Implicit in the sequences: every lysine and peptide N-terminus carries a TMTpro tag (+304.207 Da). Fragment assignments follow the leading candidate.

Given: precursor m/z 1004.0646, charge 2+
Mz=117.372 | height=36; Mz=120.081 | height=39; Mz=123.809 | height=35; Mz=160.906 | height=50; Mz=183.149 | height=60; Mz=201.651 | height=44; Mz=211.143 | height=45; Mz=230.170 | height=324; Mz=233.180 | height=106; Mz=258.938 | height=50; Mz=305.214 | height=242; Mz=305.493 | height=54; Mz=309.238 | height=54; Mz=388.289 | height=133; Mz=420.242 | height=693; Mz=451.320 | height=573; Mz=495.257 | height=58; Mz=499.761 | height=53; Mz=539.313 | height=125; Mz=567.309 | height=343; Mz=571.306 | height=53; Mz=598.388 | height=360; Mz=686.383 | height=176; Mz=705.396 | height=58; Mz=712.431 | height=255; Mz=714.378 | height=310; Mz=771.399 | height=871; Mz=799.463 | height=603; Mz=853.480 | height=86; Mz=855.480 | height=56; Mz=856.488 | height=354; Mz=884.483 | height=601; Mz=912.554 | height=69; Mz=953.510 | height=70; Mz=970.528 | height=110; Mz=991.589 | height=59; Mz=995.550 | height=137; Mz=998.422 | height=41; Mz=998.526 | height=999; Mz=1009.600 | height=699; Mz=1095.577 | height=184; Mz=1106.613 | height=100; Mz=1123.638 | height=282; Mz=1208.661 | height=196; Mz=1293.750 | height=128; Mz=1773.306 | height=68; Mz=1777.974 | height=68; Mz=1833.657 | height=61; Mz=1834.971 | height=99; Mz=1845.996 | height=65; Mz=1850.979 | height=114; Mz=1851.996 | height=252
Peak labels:
451.320	y1 +K
598.388	y2 +F
712.431	y3 +N
799.463	y4 +S
912.554	y5 +I
1009.600	y6 +P
1123.638	y7 +N
1293.750	y9 +GI
420.242	b1 +D
567.309	b2 +F
714.378	b3 +F
771.399	b4 +G
884.483	b5 +I
998.526	b6 +N
1095.577	b7 +P
1208.661	b8 +I
991.589	y6-H2O
1106.613	y7-NH3
539.313	a2
686.383	a3
856.488	a5
970.528	a6
995.550	precursor-NH3++
183.149	PI-CO internal
211.143	PI internal
120.081	Imm-F
305.214	intact tag
Assignment: DFFGINPISNFK (0.99)
PTMs: only the fixed ones | Elemental formula: C83[13C]14H145N17[15N]4O24 | Calculated monoisotopic mass: 2006.1122 Da | Precursor error: +1.2 ppm | Explained intensity: 80% | Cleavages seen: 11 of 11 | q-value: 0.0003 | From protein: Sarcalumenin (Srl, Q7TQ48) | Location: 402-413 | Taxon: Mus musculus | Residues whose order the peaks leave open: none

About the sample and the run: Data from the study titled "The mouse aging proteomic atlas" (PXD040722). Sample: Mus musculus. Sample details: strain: C57BL/6J; genotype: wild type; mixed in run: ages 6, 15, 24 and 30 months. Protein digestion was performed with trypsin. The mass spectrometer used for acquisition was Orbitrap Fusion Lumos.